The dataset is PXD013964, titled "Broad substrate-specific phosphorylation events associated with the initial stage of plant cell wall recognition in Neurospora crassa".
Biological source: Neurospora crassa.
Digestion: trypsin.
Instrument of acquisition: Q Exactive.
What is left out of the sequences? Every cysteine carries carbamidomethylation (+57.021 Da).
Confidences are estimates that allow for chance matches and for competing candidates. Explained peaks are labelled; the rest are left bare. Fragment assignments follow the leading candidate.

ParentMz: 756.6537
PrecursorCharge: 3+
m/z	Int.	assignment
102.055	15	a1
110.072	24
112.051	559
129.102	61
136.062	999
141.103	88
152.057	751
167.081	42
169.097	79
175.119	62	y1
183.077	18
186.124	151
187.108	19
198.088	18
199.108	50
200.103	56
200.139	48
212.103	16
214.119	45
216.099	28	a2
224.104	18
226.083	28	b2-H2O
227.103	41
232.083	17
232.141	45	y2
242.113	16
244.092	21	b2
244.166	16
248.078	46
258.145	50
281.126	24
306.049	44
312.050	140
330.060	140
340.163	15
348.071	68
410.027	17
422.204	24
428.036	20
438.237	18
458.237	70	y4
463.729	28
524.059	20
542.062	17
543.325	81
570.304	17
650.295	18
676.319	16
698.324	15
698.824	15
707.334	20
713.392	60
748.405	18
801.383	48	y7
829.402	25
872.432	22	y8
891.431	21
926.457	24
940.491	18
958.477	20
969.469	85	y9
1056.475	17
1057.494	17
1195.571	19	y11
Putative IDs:
  ENLT(ph)PEKT(ph)PEPASQQPEGR (0.90)
Mods: phosphorylation on T4 and phosphorylation on T8
Elemental formula: C88H144N26O40P2
Calculated mass: 2266.9508 Da
Mass error: -5.1 ppm
Matched intensity: 10%
Backbone bonds with an ion: 8 of 18
Source protein: Anucleate primary sterigmata protein B (NCU17239, V5IMM0)
Neutral mass: 2266.939 Da
Residues whose order the peaks leave open: E1-N2, L3-T8, P9-E10, S13-Q15, P16-E17